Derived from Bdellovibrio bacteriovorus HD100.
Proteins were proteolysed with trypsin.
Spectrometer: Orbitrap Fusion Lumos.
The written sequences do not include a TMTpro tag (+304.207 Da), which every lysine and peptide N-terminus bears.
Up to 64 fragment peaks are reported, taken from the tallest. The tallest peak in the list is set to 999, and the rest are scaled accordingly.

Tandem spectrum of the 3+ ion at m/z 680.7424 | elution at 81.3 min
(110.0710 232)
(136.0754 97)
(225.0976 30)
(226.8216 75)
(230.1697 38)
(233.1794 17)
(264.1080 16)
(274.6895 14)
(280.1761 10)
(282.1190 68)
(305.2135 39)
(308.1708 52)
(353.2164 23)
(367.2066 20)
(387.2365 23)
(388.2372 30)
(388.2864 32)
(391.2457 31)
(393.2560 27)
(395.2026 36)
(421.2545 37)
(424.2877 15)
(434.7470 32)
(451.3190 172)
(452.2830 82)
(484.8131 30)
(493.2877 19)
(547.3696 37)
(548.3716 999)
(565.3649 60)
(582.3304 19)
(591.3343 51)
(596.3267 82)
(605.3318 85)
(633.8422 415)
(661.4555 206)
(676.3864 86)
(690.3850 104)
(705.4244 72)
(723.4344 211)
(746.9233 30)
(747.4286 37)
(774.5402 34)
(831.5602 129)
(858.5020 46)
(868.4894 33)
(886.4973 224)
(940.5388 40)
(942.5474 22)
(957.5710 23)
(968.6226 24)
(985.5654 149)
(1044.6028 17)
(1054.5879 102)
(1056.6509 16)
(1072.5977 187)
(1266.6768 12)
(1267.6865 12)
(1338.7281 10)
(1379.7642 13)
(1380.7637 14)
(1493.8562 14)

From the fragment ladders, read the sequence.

Precursor: m/z 680.7424; charge: 3+; neutral mass: 2039.205 Da.

y ions: C-terminus first, starting mass water plus a proton (19.018):
y1 451.3190: +432.3012 = K(+304.21)
y2 548.3716: +97.0526 = P
y3 661.4555: +113.0839 = L/I
y4 774.5402: +113.0847 = L/I
y5 831.5602: +57.0200 = G
y6 968.6226: +137.0624 = H
Mass difference, last y ion to MH+: 1071.59 = an unread stretch

b series, read from the N-terminus, beginning at a proton (1.007):
b1 452.2830: +451.2757 = F with the terminal +304.21
b2 565.3649: +113.0819 = L/I
b4 723.4344: +158.0695 = possibly A + S, or G + T
b5 886.4973: +163.0629 = Y
b6 985.5654: +99.0681 = V
b7 1072.5977: +87.0323 = S
b9 1266.6768: +194.0791 = possibly G + H
b10 1379.7642: +113.0874 = L/I
The whole peptide (MH+ - H2O) lies 642.44 above the last b ion, matching an unread stretch

Combined: FL<158.0695>YVSHGLLPK. These steps give only the mass of each gap. L is written for L/I.

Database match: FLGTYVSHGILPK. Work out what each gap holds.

The gap of 158.0695 is GT, calculated 158.069.
Whole peptide: calculated 2039.206 Da, measured 2039.205.

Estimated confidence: almost certain, 99%
Matched peaks: y_1 at 451.32 | y_2 at 548.37 | y_2^2 at 274.69 | y_3 at 661.46 | y_4 at 774.54 | y_5 at 831.56 | y_6 at 968.62 | y_6^2 at 484.81 | b_1 at 452.28 | b_2 at 565.36 | b_4 at 723.43 | b_5 at 886.50 | b_6 at 985.57 | b_7 at 1072.60 | b_8^2 at 605.33 | b_9 at 1266.68 | b_9^2 at 633.84 | b_10 at 1379.76 | b_10^2 at 690.39 | b_11^2 at 746.92 | b_4-18 at 705.42 | b_5-18 at 868.49 | b_7-18 at 1054.59 | b_8-18^2 at 596.33 | a_1 at 424.29 | a_5 at 858.50 | a_6 at 957.57 | a_7 at 1044.60 | internal-SH at 225.10 | internal-SHG-18 at 264.11 | internal-SHG at 282.12 | internal-HGI at 308.17 | internal-SHGI at 395.20 | internal-HGIL at 421.25 | imm(H) at 110.07 | imm(Y) at 136.08 | intact tag at 305.21 | b_11^2 iso1 at 747.43 | b_9 iso1 at 1267.69 | b_10 iso1 at 1380.76